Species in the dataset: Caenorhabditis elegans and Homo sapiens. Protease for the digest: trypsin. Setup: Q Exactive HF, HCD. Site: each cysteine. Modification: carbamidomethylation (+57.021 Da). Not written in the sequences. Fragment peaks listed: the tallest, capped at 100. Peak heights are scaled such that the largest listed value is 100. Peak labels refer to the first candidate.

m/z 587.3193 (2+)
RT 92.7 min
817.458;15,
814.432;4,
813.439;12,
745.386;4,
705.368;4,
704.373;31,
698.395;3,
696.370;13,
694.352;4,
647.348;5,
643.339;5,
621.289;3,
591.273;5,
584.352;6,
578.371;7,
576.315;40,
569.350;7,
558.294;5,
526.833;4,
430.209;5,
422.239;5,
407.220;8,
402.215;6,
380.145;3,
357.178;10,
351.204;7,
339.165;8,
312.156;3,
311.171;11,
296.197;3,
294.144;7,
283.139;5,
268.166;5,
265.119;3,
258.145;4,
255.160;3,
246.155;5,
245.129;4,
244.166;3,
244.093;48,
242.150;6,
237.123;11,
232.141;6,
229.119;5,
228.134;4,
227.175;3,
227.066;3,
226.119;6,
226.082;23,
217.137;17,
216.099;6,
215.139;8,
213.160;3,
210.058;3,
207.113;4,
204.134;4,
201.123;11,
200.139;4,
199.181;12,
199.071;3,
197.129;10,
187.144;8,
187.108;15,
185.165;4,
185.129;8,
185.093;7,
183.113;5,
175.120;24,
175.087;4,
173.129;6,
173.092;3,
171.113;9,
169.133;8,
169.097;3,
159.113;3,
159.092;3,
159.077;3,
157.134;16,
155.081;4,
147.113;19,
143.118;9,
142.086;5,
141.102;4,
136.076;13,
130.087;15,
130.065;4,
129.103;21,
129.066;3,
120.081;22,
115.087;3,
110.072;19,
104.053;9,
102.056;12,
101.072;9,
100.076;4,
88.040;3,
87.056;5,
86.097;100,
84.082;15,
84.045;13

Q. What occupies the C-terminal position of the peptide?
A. Lysine, written K.

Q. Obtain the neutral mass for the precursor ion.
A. In daltons, 1172.624, from (m/z − 1.00728) × 2.

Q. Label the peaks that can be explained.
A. 86.097 = L/I immonium, 244.093 = b2, 576.315 = y6, 704.373 = y8, 226.082 = b2-H2O, 120.081 = F immonium, 129.103 = y1-H2O, 147.113 = y1, 130.087 = y1-NH3, 817.458 = y9, 84.082 = K-NH3 immonium, 84.045 = E-H2O immonium, 102.056 = a1, 357.178 = b3, 339.165 = b3-H2O, 351.204 = y3, 242.150 = int LGA, 226.119 = int GAP, 216.099 = a2, 422.239 = y4, 647.348 = y7, 430.209 = int PGAGF, 87.056 = N immonium, 283.139 = int GAPG, 227.066 = b2-NH3

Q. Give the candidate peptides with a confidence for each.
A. ENILGAPGAGFK
Estimated confidence: confident, 99%
Could also be: none found

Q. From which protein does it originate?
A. medium-chain acyl-CoA dehydrogenase (acdh-8, Q21243, Caenorhabditis elegans), residues 244 to 255.

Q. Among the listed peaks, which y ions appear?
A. y1, y3, y4, y6, y7, y8 and y9.

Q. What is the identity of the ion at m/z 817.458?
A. Peak at m/z 817.458, assigned y9: the last 9 residues (LGAPGAGFK), charge 1+.